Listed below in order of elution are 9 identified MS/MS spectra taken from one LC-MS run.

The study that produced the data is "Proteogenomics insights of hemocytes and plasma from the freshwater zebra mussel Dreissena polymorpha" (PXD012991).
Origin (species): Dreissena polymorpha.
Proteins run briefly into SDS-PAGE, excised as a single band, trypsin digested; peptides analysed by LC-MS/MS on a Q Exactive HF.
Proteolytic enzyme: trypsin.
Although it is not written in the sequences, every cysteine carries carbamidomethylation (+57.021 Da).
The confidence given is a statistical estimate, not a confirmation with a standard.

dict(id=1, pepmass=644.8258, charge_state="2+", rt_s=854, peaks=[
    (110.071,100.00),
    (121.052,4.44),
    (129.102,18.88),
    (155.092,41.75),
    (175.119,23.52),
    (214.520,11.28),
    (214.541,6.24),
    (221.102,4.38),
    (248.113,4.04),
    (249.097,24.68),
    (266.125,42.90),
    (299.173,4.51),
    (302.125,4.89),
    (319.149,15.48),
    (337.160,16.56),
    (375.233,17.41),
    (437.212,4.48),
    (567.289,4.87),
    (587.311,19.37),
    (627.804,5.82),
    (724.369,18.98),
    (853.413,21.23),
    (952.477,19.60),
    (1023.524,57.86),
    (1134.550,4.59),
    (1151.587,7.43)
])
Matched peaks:
ion	m/z
y1	175.119
y3	375.233
y5	587.311
y6	724.369
y7	853.413
y8	952.477
y9	1023.524
y10	1151.587
b2	266.125
b3	337.160
y10-NH3	1134.550
y10-H2O^2	567.289
b2-H2O	248.113
b2-NH3	249.097
b3-H2O	319.149
internal QAV	299.173
internal AVEH	437.212
imm. H	110.071
Likeliest peptide: HQAVEHPDVTR (confidence 99%)

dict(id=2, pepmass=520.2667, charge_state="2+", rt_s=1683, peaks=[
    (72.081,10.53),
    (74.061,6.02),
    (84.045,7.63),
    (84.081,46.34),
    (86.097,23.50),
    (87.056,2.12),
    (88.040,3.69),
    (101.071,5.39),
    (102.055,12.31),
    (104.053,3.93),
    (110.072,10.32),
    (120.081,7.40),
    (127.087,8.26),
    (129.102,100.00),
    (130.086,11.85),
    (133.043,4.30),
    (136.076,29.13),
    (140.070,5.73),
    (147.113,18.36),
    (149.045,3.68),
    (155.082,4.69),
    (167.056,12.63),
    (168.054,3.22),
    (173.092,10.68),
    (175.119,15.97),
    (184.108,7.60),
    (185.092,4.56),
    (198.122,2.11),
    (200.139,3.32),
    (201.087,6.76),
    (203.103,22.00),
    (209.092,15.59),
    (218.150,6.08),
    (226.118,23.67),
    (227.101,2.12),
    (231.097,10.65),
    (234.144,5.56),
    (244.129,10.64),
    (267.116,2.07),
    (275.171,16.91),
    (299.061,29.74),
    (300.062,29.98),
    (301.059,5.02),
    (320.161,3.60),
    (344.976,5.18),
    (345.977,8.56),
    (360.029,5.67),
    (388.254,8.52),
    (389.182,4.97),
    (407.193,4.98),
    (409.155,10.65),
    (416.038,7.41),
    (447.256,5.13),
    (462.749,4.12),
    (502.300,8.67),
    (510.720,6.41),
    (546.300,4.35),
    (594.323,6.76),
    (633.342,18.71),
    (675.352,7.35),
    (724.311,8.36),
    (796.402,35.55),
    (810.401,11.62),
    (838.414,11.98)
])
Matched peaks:
ion	m/z
y1	147.113
y2	218.150
y3	275.171
y4	388.254
y5	502.300
y6	633.342
y7	796.402
y8^2	462.749
b2	244.129
b3	407.193
y1-H2O	129.102
y1-NH3	130.086
y2-H2O	200.139
b2-H2O	226.118
b2-NH3	227.101
b3-H2O	389.182
a1	88.040
internal YMN	409.155
imm. K-NH3	84.081
imm. L/I	86.097
imm. N	87.056
imm. M	104.053
imm. Y	136.076
Likeliest peptide: DKYMNIGAK (confidence 99%)

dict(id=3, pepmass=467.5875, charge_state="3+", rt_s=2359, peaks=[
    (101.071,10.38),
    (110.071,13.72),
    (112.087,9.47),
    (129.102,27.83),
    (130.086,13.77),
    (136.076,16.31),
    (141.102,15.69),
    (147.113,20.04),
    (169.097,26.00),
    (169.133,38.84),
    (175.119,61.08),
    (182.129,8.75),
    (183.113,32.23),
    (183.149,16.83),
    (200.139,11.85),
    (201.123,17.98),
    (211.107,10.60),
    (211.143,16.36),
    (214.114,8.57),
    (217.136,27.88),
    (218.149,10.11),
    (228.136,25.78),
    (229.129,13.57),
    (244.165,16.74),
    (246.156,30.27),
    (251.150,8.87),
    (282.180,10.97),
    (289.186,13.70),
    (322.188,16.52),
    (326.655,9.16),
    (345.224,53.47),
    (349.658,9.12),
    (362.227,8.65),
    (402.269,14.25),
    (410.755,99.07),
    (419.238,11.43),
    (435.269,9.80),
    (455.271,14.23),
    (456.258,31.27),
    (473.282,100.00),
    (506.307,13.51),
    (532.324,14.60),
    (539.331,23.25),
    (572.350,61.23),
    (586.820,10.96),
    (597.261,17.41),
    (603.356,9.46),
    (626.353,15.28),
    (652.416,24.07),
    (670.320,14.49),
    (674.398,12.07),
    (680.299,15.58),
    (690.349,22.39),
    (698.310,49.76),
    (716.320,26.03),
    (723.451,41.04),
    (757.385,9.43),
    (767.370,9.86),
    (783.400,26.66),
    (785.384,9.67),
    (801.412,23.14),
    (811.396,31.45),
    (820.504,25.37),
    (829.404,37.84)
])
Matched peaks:
ion	m/z
y1	175.119
y2	246.156
y3	345.224
y4	473.282
y5	572.350
y10^2	586.820
b6	716.320
b7	829.404
y2-NH3	229.129
y4-H2O	455.271
y4-NH3	456.258
b2-H2O	211.107
b5-H2O	597.261
b6-H2O	698.310
b6-H2O^2	349.658
b7-H2O	811.396
a2	201.123
a7	801.412
imm. Q	101.071
imm. R-NH3	112.087
Likeliest peptide: EVDRDTLVQVAR (confidence 99%)
Looks chimeric with: LPALHIAAK [z=2] - y1 147.113, b2 211.143, y2 218.149, b3 282.180, y3 289.186, y4 402.269, b5 532.324, y5 539.331, y6 652.416, y7 723.451, y8 820.504

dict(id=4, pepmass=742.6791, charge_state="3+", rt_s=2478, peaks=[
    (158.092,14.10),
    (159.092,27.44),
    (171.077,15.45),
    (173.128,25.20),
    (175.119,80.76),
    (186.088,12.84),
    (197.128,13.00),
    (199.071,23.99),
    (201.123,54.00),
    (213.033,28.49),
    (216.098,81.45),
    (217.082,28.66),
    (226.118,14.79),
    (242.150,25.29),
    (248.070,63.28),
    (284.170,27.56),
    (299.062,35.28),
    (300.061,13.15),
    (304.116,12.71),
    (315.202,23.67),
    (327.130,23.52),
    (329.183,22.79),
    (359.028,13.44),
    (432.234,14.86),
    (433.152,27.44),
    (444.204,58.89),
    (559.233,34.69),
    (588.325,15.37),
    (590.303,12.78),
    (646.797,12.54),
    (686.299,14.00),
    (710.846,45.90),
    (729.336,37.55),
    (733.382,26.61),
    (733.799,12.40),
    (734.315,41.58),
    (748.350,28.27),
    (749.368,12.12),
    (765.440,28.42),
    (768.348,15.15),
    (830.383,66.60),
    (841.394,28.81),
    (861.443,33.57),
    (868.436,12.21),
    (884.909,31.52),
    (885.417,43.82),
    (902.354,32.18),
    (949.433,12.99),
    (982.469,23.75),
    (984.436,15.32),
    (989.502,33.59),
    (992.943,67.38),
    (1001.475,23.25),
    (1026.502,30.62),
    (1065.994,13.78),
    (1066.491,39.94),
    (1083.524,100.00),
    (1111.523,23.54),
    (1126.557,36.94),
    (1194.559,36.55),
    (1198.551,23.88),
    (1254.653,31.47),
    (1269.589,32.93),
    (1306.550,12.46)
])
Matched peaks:
ion	m/z
y2	284.170
y3	444.204
y4	559.233
y6	729.336
y7	830.383
y9	1026.502
y10	1083.524
y15^2	841.394
y16^2	884.909
y17^2	949.433
y18^2	992.943
b3	242.150
b4	329.183
y10-NH3	1066.491
y11-NH3	1194.559
y18-NH3^2	984.436
internal SES	304.116
y16^2+i	885.417
Likeliest peptide: AGISESFEGHQGPVTGIDCHK (confidence 99%)

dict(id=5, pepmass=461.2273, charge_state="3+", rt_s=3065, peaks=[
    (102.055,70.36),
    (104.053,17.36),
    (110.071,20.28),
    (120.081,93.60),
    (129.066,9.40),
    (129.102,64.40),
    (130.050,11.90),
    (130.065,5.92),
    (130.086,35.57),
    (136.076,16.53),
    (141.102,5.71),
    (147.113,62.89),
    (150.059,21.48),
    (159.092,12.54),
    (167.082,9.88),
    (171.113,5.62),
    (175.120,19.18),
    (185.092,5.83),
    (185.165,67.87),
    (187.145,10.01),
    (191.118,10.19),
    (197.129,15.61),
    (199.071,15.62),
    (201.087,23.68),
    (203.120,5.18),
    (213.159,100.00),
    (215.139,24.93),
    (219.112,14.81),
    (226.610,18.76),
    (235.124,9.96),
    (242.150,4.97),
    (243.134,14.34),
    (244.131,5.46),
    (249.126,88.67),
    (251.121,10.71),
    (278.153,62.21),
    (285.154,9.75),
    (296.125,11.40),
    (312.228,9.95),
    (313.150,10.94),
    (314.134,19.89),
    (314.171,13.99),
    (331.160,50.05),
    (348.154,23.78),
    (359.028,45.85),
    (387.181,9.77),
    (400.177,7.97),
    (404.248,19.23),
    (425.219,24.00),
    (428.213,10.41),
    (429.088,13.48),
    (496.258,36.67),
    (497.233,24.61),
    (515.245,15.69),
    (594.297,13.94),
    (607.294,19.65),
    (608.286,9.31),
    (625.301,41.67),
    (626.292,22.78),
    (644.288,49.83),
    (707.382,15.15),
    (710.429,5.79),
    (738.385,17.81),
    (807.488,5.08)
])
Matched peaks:
ion	m/z
y1	147.113
y2	278.153
y3	425.219
y4	496.258
y5	625.301
y5^2	313.150
y6	738.385
b3	331.160
b4	428.213
b5	515.245
b6	644.288
y1-H2O	129.102
y1-NH3	130.086
y5-H2O	607.294
b3-NH3	314.134
b5-H2O	497.233
internal PS-H2O	167.082
internal PS	185.092
internal AF-CO	191.118
internal EA	201.087
internal EI-CO	215.139
internal AF	219.112
internal EI	243.134
internal IEA	314.171
internal EAF	348.154
imm. E	102.055
imm. M	104.053
imm. F	120.081
Likeliest peptide: KSDPSEIEAFMK (confidence 99%)

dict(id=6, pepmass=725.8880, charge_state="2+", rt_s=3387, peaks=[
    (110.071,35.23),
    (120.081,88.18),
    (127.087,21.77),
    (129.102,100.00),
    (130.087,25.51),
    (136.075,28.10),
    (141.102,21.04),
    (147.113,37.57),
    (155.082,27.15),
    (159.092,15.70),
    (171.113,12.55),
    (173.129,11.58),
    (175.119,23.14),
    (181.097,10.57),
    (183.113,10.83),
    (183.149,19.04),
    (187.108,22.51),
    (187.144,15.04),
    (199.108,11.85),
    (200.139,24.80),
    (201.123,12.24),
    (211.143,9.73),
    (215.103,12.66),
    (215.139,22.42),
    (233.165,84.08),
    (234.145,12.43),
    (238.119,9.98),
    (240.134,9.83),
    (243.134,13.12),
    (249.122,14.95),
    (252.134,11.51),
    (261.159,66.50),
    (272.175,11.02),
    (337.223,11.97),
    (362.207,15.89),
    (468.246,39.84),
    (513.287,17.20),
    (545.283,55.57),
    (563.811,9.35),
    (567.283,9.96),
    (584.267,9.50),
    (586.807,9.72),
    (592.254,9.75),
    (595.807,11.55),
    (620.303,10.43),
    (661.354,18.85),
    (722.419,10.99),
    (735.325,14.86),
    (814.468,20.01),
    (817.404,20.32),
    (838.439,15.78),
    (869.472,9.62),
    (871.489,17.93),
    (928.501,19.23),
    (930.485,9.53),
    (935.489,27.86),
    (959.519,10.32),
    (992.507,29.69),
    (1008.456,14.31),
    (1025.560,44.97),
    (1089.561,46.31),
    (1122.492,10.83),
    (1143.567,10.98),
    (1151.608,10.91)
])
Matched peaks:
ion	m/z
y1	147.113
y5	567.283
y8	838.439
y9	935.489
y9^2	468.246
y10	992.507
y11	1089.561
y11^2	545.283
y12^2	595.807
b2	261.159
b3	362.207
y1-H2O	129.102
y1-NH3	130.087
y7-CH4SO	661.354
y9-CH4SO	871.489
y11-CH4SO	1025.560
y11-CH4SO^2	513.287
y12-CH4SO^2	563.811
y12-H2O^2	586.807
a2	233.165
internal PGP	252.134
imm. F	120.081
Likeliest peptide: LFTPGPLGTSM[Oxidation]SVK (confidence 99%)

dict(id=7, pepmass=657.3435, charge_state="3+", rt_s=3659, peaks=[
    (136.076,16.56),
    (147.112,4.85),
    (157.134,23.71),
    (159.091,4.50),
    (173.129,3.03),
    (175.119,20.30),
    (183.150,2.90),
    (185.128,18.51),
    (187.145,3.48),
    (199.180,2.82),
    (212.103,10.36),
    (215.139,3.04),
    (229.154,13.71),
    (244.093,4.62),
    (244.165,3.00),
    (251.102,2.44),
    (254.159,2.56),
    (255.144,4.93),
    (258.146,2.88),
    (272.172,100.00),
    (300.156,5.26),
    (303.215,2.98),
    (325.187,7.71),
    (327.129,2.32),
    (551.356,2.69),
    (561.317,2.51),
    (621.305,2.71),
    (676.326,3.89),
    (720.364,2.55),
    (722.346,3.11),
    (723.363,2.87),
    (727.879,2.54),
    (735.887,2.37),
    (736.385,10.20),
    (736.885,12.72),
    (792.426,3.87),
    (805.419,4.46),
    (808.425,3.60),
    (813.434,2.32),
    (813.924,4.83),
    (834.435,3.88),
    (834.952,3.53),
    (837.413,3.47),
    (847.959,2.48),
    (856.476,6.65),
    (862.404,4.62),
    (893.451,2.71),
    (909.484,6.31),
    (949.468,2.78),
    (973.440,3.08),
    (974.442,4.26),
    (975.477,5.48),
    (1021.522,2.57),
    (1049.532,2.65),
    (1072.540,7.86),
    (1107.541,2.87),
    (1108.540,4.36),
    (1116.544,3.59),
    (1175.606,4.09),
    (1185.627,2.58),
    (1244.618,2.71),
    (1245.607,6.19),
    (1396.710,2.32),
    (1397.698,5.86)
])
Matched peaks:
ion	m/z
y1	175.119
y2	303.215
y5	676.326
y6	862.404
y9	1175.606
y14^2	893.451
b2	185.128
a2	157.134
imm. W	159.091
Likeliest peptide: ALLCSLHTVLWEDEKR (confidence 90%)

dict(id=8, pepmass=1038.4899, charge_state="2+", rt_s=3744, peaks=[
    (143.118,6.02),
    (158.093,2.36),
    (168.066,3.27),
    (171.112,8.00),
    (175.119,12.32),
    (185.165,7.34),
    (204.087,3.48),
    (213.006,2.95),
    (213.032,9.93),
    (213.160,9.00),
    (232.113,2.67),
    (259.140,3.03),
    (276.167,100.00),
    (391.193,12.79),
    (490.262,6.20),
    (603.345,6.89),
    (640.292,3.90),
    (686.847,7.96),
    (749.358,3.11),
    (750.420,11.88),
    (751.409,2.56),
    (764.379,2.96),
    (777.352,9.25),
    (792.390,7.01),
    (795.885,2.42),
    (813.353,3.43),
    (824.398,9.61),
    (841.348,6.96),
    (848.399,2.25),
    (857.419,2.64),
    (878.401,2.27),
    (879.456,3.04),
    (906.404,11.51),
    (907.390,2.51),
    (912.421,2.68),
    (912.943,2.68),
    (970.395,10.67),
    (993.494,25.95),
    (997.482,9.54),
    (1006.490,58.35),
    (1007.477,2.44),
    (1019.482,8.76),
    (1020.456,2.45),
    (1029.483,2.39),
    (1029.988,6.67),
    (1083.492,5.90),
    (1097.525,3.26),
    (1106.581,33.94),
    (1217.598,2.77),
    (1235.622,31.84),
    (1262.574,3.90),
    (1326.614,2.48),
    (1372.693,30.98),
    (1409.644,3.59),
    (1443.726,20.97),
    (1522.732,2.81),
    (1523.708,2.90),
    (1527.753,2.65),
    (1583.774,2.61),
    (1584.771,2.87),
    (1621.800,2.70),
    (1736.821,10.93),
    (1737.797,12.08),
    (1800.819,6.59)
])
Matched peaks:
ion	m/z
y1	175.119
y2	276.167
y3	391.193
y4	490.262
y5	603.345
y6	750.420
y7	879.456
y8	993.494
y9	1106.581
y10	1235.622
y11	1372.693
y11^2	686.847
y12	1443.726
y13^2	795.885
y14^2	824.398
b2	171.112
b8	841.348
b9	970.395
b10	1083.492
b16	1800.819
y1-NH3	158.093
y2-NH3	259.140
y10-H2O	1217.598
y14-CH4SO	1583.774
y14-CH4SO^2	792.390
b7-CH4SO	640.292
b8-CH4SO	777.352
b10-CH4SO	1019.482
b16-CH4SO	1736.821
a2	143.118
a8	813.353
prec-CH4SO^2	1006.490
prec-H2O^2	1029.483
prec-NH3^2	1029.988
internal IV-CO	185.165
internal IV	213.160
y14-CH4SO+i	1584.771
Likeliest peptide: GLEEGM[Oxidation]AHEINEFIVDTR (confidence 99%)

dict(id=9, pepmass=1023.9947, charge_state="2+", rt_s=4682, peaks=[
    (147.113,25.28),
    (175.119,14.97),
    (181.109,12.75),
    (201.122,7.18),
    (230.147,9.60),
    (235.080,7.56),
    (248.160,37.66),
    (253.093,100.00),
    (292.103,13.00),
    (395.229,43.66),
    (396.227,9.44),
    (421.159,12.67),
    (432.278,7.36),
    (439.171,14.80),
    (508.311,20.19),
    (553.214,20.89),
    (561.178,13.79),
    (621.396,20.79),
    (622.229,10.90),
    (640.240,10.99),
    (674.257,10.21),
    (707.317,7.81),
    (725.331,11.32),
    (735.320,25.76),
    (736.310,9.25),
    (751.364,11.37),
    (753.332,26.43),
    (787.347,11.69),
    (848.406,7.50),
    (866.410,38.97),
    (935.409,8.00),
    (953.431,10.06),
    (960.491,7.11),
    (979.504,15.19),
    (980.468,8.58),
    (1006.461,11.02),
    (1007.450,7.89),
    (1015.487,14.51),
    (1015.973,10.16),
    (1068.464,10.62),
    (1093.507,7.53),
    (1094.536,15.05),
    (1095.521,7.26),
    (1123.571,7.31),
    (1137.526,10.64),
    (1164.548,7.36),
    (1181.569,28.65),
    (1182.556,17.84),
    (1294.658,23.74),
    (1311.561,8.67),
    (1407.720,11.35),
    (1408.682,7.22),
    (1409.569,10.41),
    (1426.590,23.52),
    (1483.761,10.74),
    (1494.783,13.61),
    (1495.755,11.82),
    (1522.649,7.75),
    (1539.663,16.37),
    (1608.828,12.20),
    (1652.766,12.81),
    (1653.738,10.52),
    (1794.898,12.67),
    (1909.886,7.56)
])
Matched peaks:
ion	m/z
y1	147.113
y2	248.160
y3	395.229
y4	508.311
y5	621.396
y8	979.504
y9	1094.536
y10	1181.569
y11	1294.658
y12	1407.720
y13	1494.783
y14	1608.828
y15	1794.898
y16	1909.886
b2	253.093
b3	439.171
b4	553.214
b5	640.240
b6	753.332
b7	866.410
b8	953.431
b9	1068.464
b11	1311.561
b12	1426.590
b13	1539.663
b14	1652.766
y2-H2O	230.147
y10-NH3	1164.548
b2-H2O	235.080
b3-H2O	421.159
b5-H2O	622.229
b6-H2O	735.320
b6-NH3	736.310
b7-H2O	848.406
b12-NH3	1409.569
b13-NH3	1522.649
a6	725.331
prec-NH3^2	1015.487
internal SL	201.122
Likeliest peptide: HDWNSLLSDNEDLLFTK (confidence 99%)